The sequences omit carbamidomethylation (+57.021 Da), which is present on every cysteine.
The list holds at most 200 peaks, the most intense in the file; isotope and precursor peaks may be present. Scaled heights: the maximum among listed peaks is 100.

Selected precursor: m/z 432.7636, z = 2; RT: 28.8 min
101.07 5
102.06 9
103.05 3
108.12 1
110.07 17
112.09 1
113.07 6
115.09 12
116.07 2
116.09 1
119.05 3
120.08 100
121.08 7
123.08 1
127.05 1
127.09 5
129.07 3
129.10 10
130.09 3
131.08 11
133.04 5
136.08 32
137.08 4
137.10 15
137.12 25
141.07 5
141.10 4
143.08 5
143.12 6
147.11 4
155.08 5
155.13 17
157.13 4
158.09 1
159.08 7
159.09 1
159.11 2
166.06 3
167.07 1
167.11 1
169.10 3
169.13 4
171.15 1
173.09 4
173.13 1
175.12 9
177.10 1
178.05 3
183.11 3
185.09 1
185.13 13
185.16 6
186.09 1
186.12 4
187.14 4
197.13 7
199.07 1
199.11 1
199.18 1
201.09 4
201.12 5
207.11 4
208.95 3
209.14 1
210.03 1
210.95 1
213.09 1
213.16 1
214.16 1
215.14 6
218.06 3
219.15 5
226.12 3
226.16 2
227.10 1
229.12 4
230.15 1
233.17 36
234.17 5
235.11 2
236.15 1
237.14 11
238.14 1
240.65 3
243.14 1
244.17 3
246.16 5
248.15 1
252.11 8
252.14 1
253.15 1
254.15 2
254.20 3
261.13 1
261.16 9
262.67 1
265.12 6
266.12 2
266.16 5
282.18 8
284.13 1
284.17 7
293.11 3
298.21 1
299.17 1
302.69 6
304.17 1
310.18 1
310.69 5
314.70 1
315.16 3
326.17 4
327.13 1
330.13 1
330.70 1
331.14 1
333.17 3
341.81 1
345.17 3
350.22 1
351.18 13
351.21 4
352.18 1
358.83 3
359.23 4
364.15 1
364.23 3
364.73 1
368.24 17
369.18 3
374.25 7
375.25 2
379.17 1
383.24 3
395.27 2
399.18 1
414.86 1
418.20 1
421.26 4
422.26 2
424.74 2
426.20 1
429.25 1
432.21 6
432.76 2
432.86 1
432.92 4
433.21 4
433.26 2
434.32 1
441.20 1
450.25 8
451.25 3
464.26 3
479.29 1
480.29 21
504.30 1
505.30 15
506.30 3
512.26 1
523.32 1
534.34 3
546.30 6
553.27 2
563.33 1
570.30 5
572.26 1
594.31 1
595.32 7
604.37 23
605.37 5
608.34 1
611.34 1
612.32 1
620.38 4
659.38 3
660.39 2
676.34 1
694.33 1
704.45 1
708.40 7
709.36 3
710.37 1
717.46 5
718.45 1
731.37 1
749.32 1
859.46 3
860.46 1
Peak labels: 110.07 (immonium H), 120.08 (immonium F), 121.08 (immonium F iso1), 137.12 (y1-H2O), 155.13 (y1), 233.17 (a2), 234.17 (a2 iso1), 253.15 (y4²⁺), 254.20 (y2), 261.16 (b2), 302.69 (y5²⁺), 350.22 (int LVH), 351.18 (int VHN), 351.21 (y3-NH3), 352.18 (int VHN iso1), 359.23 (y6²⁺), 368.24 (y3), 432.76 (precursor²⁺), 450.25 (int VHNV), 451.25 (int VHNV iso1), 464.26 (int LVHN), 505.30 (y4), 506.30 (y4 iso1), 604.37 (y5), 605.37 (y5 iso1), 611.34 (b5)
Likeliest peptide: FLVHNVK(+8.01) - 99%
Chemical formula: C35[13C]6H65N9[15N]2O9
Error: +2.1 ppm
Matched intensity: 38%
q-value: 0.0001
Protein match: Large ribosomal subunit protein eL32 (RPL32, P62910)
Observed mass: 863.513 Da
Order not fixed by the main ion series: none

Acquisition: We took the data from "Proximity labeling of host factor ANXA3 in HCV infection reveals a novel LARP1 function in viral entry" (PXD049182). Experimental condition: organism: Homo sapiens; hepatitis C virus; strain: Huh7.5; material: cell lysate streptavidin pull-down; extract: biotinylated proteins, streptavidin enrichment, in-gel trypsin digest. The peptides result from digestion with trypsin. Spectra were acquired by HCD fragmentation; the instrument was Q Exactive.